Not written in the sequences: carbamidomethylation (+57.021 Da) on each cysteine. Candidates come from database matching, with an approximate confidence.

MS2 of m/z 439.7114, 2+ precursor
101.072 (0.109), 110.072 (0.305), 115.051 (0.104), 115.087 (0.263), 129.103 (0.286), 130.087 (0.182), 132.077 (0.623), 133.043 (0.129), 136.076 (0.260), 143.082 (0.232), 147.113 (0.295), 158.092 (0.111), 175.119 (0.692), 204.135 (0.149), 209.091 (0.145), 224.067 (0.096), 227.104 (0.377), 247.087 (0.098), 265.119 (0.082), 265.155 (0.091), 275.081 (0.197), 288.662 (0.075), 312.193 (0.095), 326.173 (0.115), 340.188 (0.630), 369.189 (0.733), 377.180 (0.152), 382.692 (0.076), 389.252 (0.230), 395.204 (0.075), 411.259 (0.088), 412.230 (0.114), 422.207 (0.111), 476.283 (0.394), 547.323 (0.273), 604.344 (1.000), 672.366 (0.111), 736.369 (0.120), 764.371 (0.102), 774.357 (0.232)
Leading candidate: NCGASTIR (confidence 0.99)
Molecular formula: C33H59N13O13S
Calculated mass: 877.4076 Da
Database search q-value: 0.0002
Observed mass: 877.408 Da
Order taken from the database: T6-I7
Matched peaks: {"y6": 604.344, "y1": 175.119, "y4": 476.283, "y5": 547.323, "y3": 389.252, "b2": 275.081, "Imm-C(cam)": 133.043, "y1-17": 158.092, "y7": 764.371, "a2": 247.087, "y7^2+": 382.692}

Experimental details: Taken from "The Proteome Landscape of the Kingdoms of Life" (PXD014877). Sample details: organism: Gallus gallus; fraction: high-pH fraction 7. Digestion of the proteins employed trypsin. Mass spectrometer: Q Exactive. Fragmentation method: HCD.